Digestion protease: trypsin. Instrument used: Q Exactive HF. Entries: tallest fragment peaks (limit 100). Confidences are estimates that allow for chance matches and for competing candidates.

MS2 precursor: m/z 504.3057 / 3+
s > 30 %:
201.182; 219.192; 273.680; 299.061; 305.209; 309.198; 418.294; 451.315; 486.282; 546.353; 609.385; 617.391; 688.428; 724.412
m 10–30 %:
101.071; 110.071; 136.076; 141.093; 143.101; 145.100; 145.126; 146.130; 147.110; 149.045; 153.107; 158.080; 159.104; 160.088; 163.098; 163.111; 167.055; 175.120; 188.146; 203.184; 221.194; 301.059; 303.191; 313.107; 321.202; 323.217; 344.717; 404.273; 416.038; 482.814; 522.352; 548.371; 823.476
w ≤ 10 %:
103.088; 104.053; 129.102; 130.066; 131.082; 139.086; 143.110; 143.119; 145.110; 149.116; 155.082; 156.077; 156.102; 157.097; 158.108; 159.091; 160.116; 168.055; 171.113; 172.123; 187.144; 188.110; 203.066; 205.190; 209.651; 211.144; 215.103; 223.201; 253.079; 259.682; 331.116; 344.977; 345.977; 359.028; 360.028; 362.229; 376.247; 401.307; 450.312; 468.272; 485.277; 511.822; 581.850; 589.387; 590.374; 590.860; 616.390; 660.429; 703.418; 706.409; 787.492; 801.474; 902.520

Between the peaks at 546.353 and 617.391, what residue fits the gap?
They sit 71.038 apart, and that matches alanine (A) (residue mass 71.037).

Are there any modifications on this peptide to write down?
Yes, it has an iTRAQ 8-plex tag on the N-terminus and an iTRAQ 8-plex tag on K9.

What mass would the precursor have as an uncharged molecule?
1509.895 Da = 3 × (m/z − 1.00728).

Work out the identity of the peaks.
451.315 -> y1, 522.352 -> y2, 609.385 -> y3, 724.412 -> y4, 823.476 -> y5, 418.294 -> b1, 546.353 -> b2, 617.391 -> b3, 688.428 -> b4, 787.492 -> b5, 902.520 -> b6, 706.409 -> y4-H2O, 589.387 -> a3, 660.429 -> a4, 101.071 -> Imm-Q, 305.209 -> tag ion

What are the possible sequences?
(+304.21)-LQAAVDSAK(+304.21), 99%